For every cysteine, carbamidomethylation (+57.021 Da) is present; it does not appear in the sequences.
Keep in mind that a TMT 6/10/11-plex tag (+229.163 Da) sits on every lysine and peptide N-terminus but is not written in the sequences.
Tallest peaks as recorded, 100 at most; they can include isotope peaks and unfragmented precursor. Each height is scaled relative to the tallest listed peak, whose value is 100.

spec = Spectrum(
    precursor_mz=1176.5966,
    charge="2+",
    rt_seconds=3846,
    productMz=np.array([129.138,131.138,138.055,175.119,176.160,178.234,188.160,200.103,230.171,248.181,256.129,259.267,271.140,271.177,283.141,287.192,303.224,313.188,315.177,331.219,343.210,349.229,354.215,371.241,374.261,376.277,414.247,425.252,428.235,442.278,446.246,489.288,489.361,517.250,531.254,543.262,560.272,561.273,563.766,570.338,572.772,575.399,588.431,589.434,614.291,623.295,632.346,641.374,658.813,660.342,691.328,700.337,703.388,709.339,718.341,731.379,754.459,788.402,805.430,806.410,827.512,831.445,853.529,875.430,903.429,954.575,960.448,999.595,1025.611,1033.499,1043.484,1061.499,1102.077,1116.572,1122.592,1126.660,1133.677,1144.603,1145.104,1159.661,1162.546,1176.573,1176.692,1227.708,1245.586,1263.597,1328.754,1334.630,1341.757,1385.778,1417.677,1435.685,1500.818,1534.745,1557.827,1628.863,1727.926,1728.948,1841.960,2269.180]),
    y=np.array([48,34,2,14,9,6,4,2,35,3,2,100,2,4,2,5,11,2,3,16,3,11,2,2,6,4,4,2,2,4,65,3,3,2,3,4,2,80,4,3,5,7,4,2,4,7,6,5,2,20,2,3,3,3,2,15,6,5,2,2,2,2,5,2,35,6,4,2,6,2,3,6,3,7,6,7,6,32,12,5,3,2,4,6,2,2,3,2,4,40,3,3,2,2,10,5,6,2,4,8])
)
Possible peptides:
* TN[Deamidated]DVAGDGTTTATVLAQAM[Oxidation]IR (confidence 0.99)
PTMs: deamidation on N2 and oxidation on M19
Chemical formula: C94[13C]4H167N26[15N]O37S
Calculated mass: 2351.1841 Da
Bond coverage: 15 of 20
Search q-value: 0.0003
Protein match: Chaperonin GroEL (groEL, P28598)
Position in protein: 80-100
Precursor neutral mass: 2351.179 Da
Peak identities: 129.138: reporter ion; 131.138: reporter ion; 175.119: y1; 230.171: intact tag; 271.140: internal AQA; 271.177: y2-NH3; 303.224: a1; 313.188: internal LAQ; 331.219: b1; 371.241: y3-CH4SO; 428.235: b2-H2O; 442.278: y4-CH4SO; 446.246: b2; 543.262: b3-H2O; 561.273: b3; 570.338: y5-CH4SO; 632.346: a4; 641.374: y6-CH4SO; 660.342: b4; 703.388: a5; 731.379: b5; 754.459: y7-CH4SO; 788.402: b6; 853.529: y8-CH4SO; 875.430: a7; 903.429: b7; 954.575: y9-CH4SO; 960.448: b8; 1025.611: y10-CH4SO; 1033.499: a9; 1043.484: b9-H2O; 1061.499: b9; 1126.660: y11-CH4SO; 1144.603: precursor-CH4SO++; 1145.104: precursor-CH4SO++ 13C; 1162.546: b10; 1227.708: y12-CH4SO; 1245.586: b11-H2O; 1263.597: b11; 1328.754: y13-CH4SO; 1334.630: b12; 1385.778: y14-CH4SO; 1417.677: b13-H2O; 1435.685: b13; 1534.745: b14; 1557.827: y16-CH4SO; 1628.863: y17-CH4SO; 1727.926: y18-CH4SO

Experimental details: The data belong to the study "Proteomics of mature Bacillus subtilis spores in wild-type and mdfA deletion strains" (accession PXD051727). This sample is of Bacillus subtilis PY79 origin. Sample details: strain: PY79; material: mature spores; extract: high pH reversed-phase peptide fraction; fraction: 2. Digestion protease: trypsin. Tandem mass spectra were obtained on Orbitrap Fusion.